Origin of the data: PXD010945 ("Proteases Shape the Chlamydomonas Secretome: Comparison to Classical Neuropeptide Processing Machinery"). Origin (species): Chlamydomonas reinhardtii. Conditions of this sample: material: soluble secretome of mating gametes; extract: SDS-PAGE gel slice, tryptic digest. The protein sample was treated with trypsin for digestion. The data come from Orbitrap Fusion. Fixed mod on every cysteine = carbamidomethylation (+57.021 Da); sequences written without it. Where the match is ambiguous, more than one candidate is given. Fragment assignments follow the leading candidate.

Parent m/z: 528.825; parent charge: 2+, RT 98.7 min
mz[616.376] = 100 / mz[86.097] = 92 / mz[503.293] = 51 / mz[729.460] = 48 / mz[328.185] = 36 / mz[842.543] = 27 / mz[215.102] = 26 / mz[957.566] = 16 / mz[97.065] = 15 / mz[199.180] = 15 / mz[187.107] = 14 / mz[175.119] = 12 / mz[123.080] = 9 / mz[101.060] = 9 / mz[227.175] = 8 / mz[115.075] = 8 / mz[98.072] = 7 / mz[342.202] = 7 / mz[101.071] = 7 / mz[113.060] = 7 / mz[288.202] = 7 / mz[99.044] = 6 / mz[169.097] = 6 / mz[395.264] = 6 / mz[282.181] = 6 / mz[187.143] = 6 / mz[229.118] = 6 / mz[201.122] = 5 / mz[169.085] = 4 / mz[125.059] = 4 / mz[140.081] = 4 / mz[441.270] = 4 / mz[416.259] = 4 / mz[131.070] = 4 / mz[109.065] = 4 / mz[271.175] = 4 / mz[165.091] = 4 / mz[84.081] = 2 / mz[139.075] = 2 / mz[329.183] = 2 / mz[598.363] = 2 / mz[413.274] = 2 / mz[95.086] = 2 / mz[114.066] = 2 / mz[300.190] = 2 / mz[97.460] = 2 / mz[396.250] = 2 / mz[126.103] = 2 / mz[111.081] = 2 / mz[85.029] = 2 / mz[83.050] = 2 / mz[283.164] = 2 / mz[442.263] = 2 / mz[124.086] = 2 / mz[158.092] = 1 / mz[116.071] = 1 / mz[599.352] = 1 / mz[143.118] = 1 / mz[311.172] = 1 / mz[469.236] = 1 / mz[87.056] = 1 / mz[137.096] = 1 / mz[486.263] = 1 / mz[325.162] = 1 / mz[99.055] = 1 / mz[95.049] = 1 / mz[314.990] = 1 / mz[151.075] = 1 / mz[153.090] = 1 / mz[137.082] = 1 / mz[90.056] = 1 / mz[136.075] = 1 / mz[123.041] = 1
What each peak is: {"y1": 175.119, "y2": 288.202, "y3": 416.259, "y4": 503.293, "y5": 616.376, "y6": 729.460, "y7": 842.543, "y8": 957.566, "b2": 215.102, "b3": 328.185, "b4": 441.270, "y1-NH3": 158.092, "y2-NH3": 271.175, "y4-NH3": 486.263, "y5-H2O": 598.363, "y5-NH3": 599.352, "a2": 187.107, "a3": 300.190, "a4": 413.274, "internal LL-CO": 199.180, "internal LS": 201.122, "internal LL": 227.175, "internal DL": 229.118, "internal LSQ-H2O": 311.172, "internal LSQ": 329.183, "internal DLL": 342.202, "internal LLSQ": 442.263, "Imm-L/I": 86.097, "Imm-Q": 101.071}
Best candidate: VDLLLSQIR
P(correct): 99%
Mods: none
Monoisotopic mass: 1055.6339 Da
Matched intensity: 77%
Cleavages seen: 8 of 8
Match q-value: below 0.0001
Source protein: 26S proteasome regulatory subunit RPN7 (CHLRE_13g581450v5, A0A2K3D0E5)
Location: 133-141
Species: Chlamydomonas reinhardtii